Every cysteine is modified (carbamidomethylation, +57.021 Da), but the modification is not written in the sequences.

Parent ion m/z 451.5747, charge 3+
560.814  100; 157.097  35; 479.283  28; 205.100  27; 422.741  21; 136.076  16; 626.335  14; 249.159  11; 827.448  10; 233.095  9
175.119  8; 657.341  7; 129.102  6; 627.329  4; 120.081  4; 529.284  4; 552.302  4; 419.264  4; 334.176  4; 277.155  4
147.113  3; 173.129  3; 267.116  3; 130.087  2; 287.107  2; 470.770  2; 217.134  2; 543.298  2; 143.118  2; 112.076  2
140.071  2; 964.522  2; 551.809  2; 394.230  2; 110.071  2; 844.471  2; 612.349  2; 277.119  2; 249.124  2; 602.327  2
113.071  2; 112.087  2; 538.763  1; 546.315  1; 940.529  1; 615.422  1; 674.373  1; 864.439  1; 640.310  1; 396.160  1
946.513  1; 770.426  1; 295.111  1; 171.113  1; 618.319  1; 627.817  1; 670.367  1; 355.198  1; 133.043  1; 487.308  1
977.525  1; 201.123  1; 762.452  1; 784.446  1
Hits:
1) TMYLGIQSQRR: 99%
PTMs: none | Share of listed intensity explained: 73% | Bonds covered: 8 of 10 | Observed mass: 1351.702 Da | Order taken from the database: S8-R10
Fragment matches:
* 112.087 = imm R-NH3
* 136.076 = imm Y
* 143.118 = internal LG-CO
* 171.113 = internal LG
* 175.119 = y1+
* 205.100 = a2+
* 233.095 = b2+
* 249.159 = internal YL-CO
* 267.116 = internal MY-CO
* 277.155 = internal YL
* 295.111 = internal MY
* 334.176 = internal YLG
* 394.230 = y6++
* 396.160 = b3+
* 422.741 = y7++
* 470.770 = y8-NH3++
* 479.283 = y8++
* 529.284 = y4-NH3+
* 546.315 = y4+
* 551.809 = y9-H2O++
* 552.302 = y9-NH3++
* 560.814 = y9++
* 626.335 = y10++
* 657.341 = y5-NH3+
* 674.373 = y5+
* 770.426 = y6-NH3+
* 827.448 = y7-NH3+
* 844.471 = y7+
* 940.529 = y8-NH3+

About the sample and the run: Recorded for this sample: run type: standard. Fragmentation was done with HCD. Origin: chemical peptide synthesis.